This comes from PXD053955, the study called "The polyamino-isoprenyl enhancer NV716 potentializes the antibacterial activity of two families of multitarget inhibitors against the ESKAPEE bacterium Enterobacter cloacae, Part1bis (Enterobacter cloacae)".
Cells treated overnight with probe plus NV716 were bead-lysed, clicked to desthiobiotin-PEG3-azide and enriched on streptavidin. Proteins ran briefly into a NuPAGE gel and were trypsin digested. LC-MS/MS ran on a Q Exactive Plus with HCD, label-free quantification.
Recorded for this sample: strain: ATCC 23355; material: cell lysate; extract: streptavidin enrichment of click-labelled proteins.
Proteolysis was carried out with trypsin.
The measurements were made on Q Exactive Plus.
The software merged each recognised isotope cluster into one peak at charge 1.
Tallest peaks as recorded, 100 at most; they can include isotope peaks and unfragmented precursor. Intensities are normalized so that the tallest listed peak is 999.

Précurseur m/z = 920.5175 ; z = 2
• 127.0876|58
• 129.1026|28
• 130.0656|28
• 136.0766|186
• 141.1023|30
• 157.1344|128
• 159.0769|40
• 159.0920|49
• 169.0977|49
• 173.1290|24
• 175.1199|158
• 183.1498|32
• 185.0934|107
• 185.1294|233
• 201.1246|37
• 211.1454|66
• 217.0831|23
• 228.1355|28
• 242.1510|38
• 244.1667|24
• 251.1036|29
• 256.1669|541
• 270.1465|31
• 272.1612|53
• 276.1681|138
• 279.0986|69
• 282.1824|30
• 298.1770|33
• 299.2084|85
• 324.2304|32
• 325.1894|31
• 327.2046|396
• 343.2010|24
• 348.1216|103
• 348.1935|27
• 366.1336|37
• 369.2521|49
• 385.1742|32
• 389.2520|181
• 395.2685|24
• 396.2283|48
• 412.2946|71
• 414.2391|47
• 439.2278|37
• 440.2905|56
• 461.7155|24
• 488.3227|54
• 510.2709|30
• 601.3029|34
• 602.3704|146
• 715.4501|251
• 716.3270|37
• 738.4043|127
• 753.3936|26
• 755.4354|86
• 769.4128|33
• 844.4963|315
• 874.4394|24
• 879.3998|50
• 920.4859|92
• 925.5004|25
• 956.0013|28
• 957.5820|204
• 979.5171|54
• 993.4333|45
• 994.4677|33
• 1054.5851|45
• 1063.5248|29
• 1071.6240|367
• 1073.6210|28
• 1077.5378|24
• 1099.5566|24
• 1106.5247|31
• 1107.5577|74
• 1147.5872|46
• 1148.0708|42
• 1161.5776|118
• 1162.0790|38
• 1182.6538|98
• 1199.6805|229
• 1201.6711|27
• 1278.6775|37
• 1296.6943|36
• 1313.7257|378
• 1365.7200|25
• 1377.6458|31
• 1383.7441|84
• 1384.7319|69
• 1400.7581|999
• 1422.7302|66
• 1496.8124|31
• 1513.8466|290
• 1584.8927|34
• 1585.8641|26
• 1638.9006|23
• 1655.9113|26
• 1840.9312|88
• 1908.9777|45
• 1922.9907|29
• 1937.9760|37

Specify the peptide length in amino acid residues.
17 residues long.

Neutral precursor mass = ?
1839.020 Da, i.e. (m/z − 1.00728) × 2.

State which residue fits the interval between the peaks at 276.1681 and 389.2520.
Observed 113.0839, residue mass 113.0841, matched to leucine or isoleucine (L/I).

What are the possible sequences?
{"ALAALSNQNLELNVITR": "confident"}

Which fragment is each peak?
1400.7581 is y12, 256.1669 is b3, 327.2046 is b4, 1313.7257 is y11, 1071.6240 is y9, 844.4963 is y7, 1513.8466 is y13, 715.4501 is y6, 185.1294 is b2, 1199.6805 is y10, 957.5820 is y8, 389.2520 is y3, 175.1199 is y1, 602.3704 is y5, 276.1681 is y2, 157.1344 is a2, 1182.6538 is y10-NH3, 299.2084 is a4, 1383.7441 is y12-NH3, 412.2946 is a5, 1384.7319 is y12-NH3 iso1, 440.2905 is b5, 488.3227 is y4, 979.5171 is b10-NH3, 272.1612 is int ALS, 369.2521 is int LAAL, 1054.5851 is y9-NH3, 201.1246 is int LS, 1296.6943 is y11-NH3, 1584.8927 is y14, 1496.8124 is y13-NH3, 228.1355 is int NL, 1655.9113 is y15, 173.1290 is int LS-CO, 343.2010 is int AALS, 1638.9006 is y15-NH3

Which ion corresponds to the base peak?
Ion y12 is the peak at m/z 1400.7581: the last 12 residues (SNQNLELNVITR), charge 1+.

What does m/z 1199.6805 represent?
The annotation at m/z 1199.6805 is y10, which stands for the last 10 residues (QNLELNVITR), charge 1+.

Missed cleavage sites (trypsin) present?
No.